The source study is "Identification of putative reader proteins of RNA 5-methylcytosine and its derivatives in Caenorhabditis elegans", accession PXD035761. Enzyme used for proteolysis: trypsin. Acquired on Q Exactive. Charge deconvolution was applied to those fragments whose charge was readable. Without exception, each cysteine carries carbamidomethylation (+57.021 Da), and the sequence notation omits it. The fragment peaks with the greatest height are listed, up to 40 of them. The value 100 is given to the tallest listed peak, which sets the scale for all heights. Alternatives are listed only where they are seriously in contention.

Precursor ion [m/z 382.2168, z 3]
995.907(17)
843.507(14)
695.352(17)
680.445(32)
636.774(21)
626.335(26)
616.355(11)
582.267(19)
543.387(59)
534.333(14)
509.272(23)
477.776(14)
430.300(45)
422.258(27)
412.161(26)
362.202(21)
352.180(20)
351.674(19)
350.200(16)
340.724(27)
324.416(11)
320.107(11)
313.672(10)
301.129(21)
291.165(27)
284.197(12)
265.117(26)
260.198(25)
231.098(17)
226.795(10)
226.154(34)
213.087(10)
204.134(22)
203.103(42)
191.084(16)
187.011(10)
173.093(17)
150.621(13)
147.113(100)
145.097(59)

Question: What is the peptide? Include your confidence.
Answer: ATEYHLGLLK
Probability correct: 0.99
Not ruled out: -

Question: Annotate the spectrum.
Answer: y1 = 147.113; y5 = 543.387; a2 = 145.097; y4 = 430.300; internal TE-CO = 203.103; y6 = 680.445; y6^2 = 340.724; y7^2 = 422.258; y2 = 260.198; internal YH = 301.129; internal TE = 231.098; b2 = 173.093; y7 = 843.507; y8-H2O^2 = 477.776; internal LGL = 284.197; internal TE-H2O = 213.087

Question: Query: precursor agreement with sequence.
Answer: Theoretical m/z 382.2169; mass error -0.2 ppm.

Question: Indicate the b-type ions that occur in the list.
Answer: b2.

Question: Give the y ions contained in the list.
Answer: y1, y2, y4, y5, y6 and y7.